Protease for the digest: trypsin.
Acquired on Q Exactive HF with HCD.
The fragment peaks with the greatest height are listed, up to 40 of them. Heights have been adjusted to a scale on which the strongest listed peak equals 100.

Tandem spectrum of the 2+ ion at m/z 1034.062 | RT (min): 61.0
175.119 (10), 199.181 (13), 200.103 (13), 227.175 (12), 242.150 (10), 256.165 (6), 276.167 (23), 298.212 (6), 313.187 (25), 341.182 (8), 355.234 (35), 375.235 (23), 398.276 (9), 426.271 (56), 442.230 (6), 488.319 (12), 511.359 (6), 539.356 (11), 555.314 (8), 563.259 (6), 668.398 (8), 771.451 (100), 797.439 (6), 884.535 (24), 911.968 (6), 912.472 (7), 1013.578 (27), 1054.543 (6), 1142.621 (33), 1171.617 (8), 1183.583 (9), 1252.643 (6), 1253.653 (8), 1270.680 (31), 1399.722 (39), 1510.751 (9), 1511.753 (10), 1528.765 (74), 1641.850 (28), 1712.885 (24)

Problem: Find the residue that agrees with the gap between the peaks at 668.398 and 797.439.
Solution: Observed 129.041, residue mass 129.043, matched to glutamate (E).

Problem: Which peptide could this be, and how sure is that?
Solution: ILQAIEEQEELPWLVTR - 99%

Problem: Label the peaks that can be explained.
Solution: 175.119: y1 | 199.181: a2 | 200.103: internal-QA | 227.175: b2 | 242.150: internal-LQ | 276.167: y2 | 313.187: internal-LQA | 355.234: b3 | 375.235: y3 | 398.276: a4 | 426.271: b4 | 442.230: internal-QAIE | 488.319: y4 | 511.359: a5 | 539.356: b5 | 668.398: b6 | 771.451: y6 | 797.439: b7 | 884.535: y7 | 911.968: y15-18^2+ | 912.472: y15-18^2+ isotope | 1013.578: y8 | 1054.543: b9 | 1142.621: y9 | 1183.583: b10 | 1253.653: y10-17 | 1270.680: y10 | 1399.722: y11 | 1510.751: y12-18 | 1511.753: y12-18 isotope | 1528.765: y12 | 1641.850: y13 | 1712.885: y14